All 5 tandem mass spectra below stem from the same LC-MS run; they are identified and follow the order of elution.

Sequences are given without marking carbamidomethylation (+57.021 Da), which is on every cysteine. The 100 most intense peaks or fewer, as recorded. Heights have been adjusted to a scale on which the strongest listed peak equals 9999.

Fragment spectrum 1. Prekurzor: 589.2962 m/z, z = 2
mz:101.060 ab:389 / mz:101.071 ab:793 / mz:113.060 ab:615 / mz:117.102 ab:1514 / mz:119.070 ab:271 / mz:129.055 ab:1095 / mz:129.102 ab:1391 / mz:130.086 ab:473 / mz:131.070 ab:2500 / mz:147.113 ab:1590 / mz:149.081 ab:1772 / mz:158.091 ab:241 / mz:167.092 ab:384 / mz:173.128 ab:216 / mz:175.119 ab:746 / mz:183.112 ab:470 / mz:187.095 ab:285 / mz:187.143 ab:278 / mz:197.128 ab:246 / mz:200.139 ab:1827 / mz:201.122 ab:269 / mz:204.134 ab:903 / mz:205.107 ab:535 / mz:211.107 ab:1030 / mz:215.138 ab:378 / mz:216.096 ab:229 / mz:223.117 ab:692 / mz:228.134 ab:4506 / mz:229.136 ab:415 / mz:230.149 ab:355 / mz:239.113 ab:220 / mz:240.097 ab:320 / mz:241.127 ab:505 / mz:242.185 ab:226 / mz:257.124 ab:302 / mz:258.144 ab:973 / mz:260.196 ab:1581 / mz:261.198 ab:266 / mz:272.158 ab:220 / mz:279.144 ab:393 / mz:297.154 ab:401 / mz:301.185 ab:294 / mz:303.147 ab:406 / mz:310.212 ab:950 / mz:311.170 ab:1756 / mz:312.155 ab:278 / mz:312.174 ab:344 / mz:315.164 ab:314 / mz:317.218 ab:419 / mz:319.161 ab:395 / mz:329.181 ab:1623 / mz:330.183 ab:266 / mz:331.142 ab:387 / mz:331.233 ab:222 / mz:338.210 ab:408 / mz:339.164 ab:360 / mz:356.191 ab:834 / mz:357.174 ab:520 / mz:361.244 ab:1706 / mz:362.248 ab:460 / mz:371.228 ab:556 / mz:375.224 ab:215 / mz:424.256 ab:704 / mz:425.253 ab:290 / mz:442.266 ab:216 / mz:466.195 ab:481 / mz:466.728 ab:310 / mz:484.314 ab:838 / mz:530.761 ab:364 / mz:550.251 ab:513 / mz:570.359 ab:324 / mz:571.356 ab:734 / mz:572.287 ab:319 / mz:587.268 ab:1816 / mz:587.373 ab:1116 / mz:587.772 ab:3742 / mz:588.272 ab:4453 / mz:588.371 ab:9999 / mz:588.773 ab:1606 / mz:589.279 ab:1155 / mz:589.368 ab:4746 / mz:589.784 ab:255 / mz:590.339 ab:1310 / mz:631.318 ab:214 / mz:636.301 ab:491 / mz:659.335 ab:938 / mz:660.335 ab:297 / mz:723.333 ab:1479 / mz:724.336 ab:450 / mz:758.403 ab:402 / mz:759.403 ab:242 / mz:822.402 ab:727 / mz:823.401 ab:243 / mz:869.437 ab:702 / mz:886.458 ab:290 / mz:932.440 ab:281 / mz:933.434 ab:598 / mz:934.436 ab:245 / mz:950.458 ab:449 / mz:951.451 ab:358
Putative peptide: VQQVSGLM(ox)DGK
Confidence: 0.99
Mods: oxidation on M8
Error: -2.6 ppm
Explained intensity: 27%
Organism: Homo sapiens
Neutral mass: 1176.578 Da
Ion assignments:
- imm. Q, 101.071
- y1-H2O, 129.102
- y1-NH3, 130.086
- y1, 147.113
- a2, 200.139
- y2, 204.134
- b2-NH3, 211.107
- b2, 228.134
- b2 iso1, 229.136
- internal SGL, 258.144
- internal QVS-H2O, 297.154
- internal QVS, 315.164
- y3, 319.161
- b3-NH3, 339.164
- b3, 356.191
- y4, 466.195
- y9-H2O++, 466.728
- y10-H2O++, 530.761
- y6, 636.301
- y7-CH4SO, 659.335
- y7-CH4SO iso1, 660.335
- y7, 723.333
- y7 iso1, 724.336
- y8-CH4SO, 758.403
- y8-CH4SO iso1, 759.403
- y8, 822.402
- y8 iso1, 823.401
- y9-CH4SO, 886.458
- y9-NH3, 933.434
- y9-NH3 iso1, 934.436
- y9, 950.458

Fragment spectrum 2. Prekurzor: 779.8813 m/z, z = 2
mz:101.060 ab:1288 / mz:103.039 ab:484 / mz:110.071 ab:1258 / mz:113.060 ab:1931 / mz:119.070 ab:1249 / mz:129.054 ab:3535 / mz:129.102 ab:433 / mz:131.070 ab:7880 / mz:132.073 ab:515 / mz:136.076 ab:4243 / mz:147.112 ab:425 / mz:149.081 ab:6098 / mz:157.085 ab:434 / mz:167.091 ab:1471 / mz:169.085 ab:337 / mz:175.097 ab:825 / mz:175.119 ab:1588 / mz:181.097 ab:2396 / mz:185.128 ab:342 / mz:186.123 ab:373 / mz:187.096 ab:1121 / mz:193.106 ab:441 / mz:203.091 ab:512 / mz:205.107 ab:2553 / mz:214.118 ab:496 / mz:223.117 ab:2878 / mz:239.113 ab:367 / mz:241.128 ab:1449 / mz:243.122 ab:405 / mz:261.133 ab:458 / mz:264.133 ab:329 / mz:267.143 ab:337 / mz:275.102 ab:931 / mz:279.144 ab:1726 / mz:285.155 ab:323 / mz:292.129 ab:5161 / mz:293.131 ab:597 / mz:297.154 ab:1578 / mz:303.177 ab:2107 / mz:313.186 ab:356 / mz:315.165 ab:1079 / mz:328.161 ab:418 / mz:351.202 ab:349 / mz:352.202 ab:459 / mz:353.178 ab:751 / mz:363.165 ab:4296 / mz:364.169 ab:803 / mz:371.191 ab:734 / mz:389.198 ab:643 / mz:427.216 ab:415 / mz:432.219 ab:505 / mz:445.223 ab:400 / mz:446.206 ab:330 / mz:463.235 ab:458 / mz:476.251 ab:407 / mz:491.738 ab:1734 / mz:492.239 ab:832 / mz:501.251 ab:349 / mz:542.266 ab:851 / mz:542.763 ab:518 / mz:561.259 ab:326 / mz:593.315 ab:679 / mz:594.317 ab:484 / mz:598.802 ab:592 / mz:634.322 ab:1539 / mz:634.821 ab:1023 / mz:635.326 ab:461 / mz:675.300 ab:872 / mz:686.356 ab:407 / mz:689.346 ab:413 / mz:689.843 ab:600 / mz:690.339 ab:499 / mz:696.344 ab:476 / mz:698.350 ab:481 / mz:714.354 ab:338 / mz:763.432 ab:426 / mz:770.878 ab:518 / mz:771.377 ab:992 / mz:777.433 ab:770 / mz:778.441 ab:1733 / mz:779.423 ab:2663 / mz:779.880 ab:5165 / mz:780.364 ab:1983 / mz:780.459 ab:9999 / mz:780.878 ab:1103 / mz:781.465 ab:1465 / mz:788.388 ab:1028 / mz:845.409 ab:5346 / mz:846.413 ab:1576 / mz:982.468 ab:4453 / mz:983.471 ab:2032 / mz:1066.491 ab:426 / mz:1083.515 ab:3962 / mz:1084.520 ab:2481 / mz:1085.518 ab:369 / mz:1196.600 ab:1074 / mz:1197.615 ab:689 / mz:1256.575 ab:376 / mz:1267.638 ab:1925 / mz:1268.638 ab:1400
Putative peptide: YQALTHGLNEEQR
Confidence: 0.99
Mods: none
Error: -3.5 ppm
Explained intensity: 49%
Organism: Homo sapiens
Neutral mass: 1557.748 Da
Ion assignments:
- imm. H, 110.071
- imm. Y, 136.076
- y1, 175.119
- internal AL, 185.128
- internal TH, 239.113
- a2, 264.133
- b2-NH3, 275.102
- internal GLN, 285.155
- b2, 292.129
- b2 iso1, 293.131
- y2, 303.177
- internal QAL, 313.186
- b3, 363.165
- b3 iso1, 364.169
- y3, 432.219
- b4, 476.251
- y8++, 491.738
- y8++ iso1, 492.239
- y9++, 542.266
- y9++ iso1, 542.763
- y4, 561.259
- y10++, 598.802
- y11++, 634.322
- y11++ iso1, 634.821
- y11++ iso2, 635.326
- y5, 675.300
- a6, 686.356
- y12-H2O++, 689.346
- y12-NH3++, 689.843
- y12-NH3++ iso1, 690.339
- b6-H2O, 696.344
- y12++, 698.350
- b6, 714.354
- parent-H2O++, 770.878
- b7, 771.377
- parent++, 779.880
- y6, 788.388
- y7, 845.409
- y7 iso1, 846.413
- y8, 982.468
- y8 iso1, 983.471
- y9-NH3, 1066.491
- y9, 1083.515
- y9 iso1, 1084.520
- y9 iso2, 1085.518
- y10, 1196.600
- y11, 1267.638
- y11 iso1, 1268.638

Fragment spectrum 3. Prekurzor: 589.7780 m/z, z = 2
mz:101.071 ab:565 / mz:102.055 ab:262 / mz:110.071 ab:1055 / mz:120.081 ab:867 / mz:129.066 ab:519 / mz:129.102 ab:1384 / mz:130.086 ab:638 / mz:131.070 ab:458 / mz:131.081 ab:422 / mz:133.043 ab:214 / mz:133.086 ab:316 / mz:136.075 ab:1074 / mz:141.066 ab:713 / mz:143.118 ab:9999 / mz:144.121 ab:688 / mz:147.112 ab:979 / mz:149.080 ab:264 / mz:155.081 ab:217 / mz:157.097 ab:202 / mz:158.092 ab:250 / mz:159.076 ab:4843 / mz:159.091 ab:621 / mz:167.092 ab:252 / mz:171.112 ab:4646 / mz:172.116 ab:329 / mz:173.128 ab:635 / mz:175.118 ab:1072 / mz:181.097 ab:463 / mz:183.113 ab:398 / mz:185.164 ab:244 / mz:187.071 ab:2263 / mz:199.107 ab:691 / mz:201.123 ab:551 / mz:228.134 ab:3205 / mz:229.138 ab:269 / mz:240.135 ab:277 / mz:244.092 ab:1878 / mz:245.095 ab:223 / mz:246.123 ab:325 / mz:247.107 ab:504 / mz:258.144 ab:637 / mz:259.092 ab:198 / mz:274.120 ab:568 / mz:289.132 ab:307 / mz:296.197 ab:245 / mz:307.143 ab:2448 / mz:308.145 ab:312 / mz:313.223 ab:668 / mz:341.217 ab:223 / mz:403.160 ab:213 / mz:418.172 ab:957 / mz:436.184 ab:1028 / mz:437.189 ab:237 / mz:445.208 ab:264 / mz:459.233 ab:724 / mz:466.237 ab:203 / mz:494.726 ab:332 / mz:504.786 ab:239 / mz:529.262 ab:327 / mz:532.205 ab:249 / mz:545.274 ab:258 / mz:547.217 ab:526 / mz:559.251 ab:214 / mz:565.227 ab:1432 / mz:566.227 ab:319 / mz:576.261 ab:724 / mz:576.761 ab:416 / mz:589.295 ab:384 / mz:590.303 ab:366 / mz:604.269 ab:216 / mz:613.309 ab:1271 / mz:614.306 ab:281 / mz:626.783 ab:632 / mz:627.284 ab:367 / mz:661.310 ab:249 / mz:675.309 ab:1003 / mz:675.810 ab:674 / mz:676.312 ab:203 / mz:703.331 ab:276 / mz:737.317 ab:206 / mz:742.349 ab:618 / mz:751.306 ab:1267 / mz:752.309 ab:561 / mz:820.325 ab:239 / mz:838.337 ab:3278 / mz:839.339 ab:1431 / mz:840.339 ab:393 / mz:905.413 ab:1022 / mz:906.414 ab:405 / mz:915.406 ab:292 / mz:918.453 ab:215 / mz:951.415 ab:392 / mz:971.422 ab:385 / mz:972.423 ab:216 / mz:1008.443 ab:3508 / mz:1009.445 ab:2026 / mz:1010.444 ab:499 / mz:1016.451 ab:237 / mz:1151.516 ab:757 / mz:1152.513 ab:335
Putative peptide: AVGLSWEECK
Confidence: 0.99
Mods: only the fixed ones
Error: -2.0 ppm
Explained intensity: 60%
Organism: Homo sapiens
Neutral mass: 1177.541 Da
Ion assignments:
- imm. E, 102.055
- y1-H2O, 129.102
- y1-NH3, 130.086
- imm. C(cam), 133.043
- a2, 143.118
- a2 iso1, 144.121
- y1, 147.112
- internal VG, 157.097
- imm. W, 159.091
- b2, 171.112
- b2 iso1, 172.116
- internal LS-CO, 173.128
- internal LS-H2O, 183.113
- internal LS, 201.123
- b3, 228.134
- b3 iso1, 229.138
- internal GLS-H2O, 240.135
- internal SW-CO, 246.123
- internal GLS, 258.144
- internal EE, 259.092
- internal SW, 274.120
- y2-H2O, 289.132
- y2, 307.143
- y2 iso1, 308.145
- a4, 313.223
- b4, 341.217
- internal SWE, 403.160
- y3-H2O, 418.172
- y3, 436.184
- y3 iso1, 437.189
- internal SWEE, 532.205
- y4-H2O, 547.217
- y4, 565.227
- y4 iso1, 566.227
- y5, 751.306
- y5 iso1, 752.309
- y6-H2O, 820.325
- y6, 838.337
- y6 iso1, 839.339
- y6 iso2, 840.339
- y7, 951.415
- y8, 1008.443
- y8 iso1, 1009.445
- y8 iso2, 1010.444

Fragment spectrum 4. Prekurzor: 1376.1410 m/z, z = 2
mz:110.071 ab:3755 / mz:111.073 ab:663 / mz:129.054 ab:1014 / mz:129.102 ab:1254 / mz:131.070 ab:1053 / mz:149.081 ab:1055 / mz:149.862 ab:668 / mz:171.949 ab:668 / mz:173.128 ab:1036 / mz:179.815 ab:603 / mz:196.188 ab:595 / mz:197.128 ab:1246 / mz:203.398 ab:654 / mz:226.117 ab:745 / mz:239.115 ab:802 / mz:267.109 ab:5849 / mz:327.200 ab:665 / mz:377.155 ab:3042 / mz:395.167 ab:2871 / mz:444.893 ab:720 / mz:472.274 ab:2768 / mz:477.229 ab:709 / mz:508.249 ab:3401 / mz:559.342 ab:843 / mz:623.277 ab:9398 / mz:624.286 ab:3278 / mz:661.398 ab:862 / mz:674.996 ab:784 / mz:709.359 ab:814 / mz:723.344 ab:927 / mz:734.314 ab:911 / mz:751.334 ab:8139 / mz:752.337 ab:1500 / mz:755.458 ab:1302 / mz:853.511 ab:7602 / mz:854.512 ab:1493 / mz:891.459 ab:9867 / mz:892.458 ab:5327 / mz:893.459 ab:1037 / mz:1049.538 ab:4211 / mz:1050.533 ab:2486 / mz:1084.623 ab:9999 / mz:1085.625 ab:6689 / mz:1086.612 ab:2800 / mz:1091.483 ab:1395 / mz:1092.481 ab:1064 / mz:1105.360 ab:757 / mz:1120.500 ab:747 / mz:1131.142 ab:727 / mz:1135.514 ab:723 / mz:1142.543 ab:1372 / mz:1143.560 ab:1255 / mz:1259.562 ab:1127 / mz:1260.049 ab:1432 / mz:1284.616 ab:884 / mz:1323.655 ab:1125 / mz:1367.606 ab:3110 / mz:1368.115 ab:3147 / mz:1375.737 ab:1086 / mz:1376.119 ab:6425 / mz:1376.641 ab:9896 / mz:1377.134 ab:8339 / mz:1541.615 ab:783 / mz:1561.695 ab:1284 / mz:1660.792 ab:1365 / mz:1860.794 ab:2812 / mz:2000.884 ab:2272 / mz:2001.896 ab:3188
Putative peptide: HEQIDQPQDVNSFAGGHPGLFQDSK
Confidence: 0.90
Mods: none
Error: -0.4 ppm
Explained intensity: 46%
Organism: Homo sapiens
Neutral mass: 2750.267 Da
Ion assignments:
- imm. H, 110.071
- imm. H iso1, 111.073
- y1-H2O, 129.102
- internal QP, 226.117
- a2, 239.115
- b2, 267.109
- b3-H2O, 377.155
- b3, 395.167
- y4, 477.229
- b4, 508.249
- b5, 623.277
- b5 iso1, 624.286
- a6, 723.344
- b6-NH3, 734.314
- b6, 751.334
- b6 iso1, 752.337
- y8, 891.459
- y8 iso1, 892.458
- y8 iso2, 893.459
- b9, 1091.483
- b9 iso1, 1092.481
- y11, 1142.543
- b23++, 1259.562
- parent-NH3++, 1367.606
- parent-NH3++ iso1, 1368.115
- y16, 1660.792
- b17, 1860.794

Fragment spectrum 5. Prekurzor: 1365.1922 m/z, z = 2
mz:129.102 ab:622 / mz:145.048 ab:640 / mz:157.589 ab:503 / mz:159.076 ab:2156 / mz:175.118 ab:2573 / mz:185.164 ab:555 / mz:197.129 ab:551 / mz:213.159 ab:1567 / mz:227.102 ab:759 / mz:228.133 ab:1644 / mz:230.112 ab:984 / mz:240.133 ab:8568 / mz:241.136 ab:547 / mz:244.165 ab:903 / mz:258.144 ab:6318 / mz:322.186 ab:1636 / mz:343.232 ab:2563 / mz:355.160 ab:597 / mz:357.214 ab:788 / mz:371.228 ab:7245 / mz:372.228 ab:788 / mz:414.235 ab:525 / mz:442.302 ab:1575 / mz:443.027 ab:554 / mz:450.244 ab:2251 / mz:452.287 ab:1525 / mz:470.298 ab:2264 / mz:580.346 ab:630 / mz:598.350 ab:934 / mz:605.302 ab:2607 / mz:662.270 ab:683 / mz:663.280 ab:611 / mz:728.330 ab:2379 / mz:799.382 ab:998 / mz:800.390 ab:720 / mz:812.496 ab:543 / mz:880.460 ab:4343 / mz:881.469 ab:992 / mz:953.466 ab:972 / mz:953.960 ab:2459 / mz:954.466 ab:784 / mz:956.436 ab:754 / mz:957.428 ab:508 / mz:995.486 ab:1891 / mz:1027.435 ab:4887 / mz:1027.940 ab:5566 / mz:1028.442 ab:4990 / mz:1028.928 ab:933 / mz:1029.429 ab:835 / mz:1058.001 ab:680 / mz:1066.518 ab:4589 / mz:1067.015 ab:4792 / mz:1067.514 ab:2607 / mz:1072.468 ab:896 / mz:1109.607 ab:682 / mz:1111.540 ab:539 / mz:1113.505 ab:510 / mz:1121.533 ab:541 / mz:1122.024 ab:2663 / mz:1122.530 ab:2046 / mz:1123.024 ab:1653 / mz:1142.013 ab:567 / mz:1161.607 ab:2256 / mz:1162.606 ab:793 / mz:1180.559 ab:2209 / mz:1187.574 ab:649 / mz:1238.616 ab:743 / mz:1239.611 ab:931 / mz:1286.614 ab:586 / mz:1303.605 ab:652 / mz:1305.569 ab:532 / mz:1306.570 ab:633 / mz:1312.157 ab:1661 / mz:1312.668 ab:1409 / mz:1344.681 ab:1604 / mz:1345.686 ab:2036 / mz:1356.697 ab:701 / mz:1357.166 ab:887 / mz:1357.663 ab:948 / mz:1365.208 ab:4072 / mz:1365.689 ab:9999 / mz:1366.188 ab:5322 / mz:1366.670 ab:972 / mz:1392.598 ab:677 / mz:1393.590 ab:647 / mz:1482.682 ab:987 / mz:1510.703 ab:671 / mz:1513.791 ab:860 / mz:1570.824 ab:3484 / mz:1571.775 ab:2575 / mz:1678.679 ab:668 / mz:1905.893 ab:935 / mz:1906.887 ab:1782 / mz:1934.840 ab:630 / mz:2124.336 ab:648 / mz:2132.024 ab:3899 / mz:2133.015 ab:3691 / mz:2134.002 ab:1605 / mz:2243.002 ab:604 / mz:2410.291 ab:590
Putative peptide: GTVIVQPEPVLNEDKDDFKGPEFR
Confidence: 0.99
Mods: none
Error: -0.4 ppm
Explained intensity: 49%
Organism: Homo sapiens
Neutral mass: 2728.370 Da
Ion assignments:
- b2, 159.076
- y1, 175.118
- internal VI-CO, 185.164
- internal PV, 197.129
- internal VI, 213.159
- internal PE, 227.102
- internal VQ, 228.133
- b3-H2O, 240.133
- b3-H2O iso1, 241.136
- b3, 258.144
- y2, 322.186
- a4, 343.232
- internal QPE, 355.160
- b4, 371.228
- b4 iso1, 372.228
- a5, 442.302
- b5-H2O, 452.287
- b5, 470.298
- b6-H2O, 580.346
- b6, 598.350
- y5, 605.302
- y7, 880.460
- y7 iso1, 881.469
- y16++, 953.466
- y8, 995.486
- y18-NH3++, 1058.001
- y18++, 1066.518
- y18++ iso1, 1067.015
- y18++ iso2, 1067.514
- y19-H2O++, 1121.533
- y19-NH3++, 1122.024
- y19-NH3++ iso1, 1122.530
- y19-NH3++ iso2, 1123.024
- y10, 1238.616
- y10 iso1, 1239.611
- y12, 1482.682
- y18, 2132.024
- y18 iso1, 2133.015
- y18 iso2, 2134.002

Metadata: Species of origin: Homo sapiens. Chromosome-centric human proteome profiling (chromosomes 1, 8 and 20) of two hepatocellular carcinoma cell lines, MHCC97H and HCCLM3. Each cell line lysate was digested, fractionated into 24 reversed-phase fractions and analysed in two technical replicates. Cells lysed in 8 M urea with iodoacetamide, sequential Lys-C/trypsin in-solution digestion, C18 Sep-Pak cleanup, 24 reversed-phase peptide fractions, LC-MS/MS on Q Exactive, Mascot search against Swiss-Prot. Sample conditions: run type: fraction series; strain: HCCLM3; material: cells; health: hepatocellular carcinoma; method: Q Exactive, data-dependent LC-MS/MS. Fragmentation type: HCD.